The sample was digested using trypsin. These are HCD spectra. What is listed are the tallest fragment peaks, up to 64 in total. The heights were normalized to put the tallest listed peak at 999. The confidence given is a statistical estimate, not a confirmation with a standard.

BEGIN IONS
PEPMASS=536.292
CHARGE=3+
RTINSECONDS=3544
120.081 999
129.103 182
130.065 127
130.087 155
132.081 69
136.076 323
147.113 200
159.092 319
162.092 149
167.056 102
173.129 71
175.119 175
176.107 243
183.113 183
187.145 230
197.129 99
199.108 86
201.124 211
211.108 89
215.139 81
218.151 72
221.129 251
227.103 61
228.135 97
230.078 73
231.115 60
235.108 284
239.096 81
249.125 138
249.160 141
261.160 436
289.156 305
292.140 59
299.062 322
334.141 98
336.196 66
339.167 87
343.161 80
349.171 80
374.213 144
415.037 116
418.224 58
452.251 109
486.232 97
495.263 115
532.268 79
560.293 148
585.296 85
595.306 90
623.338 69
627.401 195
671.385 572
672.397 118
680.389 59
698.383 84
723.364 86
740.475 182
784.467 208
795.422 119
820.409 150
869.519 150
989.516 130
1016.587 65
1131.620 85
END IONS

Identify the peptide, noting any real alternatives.
FTINDFEIGRPLGK
Posterior probability: 99%

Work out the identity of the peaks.
147.113 = y1, 627.401 = y6, 740.475 = y7, 869.519 = y8, 1016.587 = y9, 1131.620 = y10, 623.338 = y11 2+, 249.125 = b2, 129.103 = y1-H2O, 130.087 = y1-NH3, 231.115 = b2-H2O, 221.129 = a2, 343.161 = int(IND), 120.081 = F immonium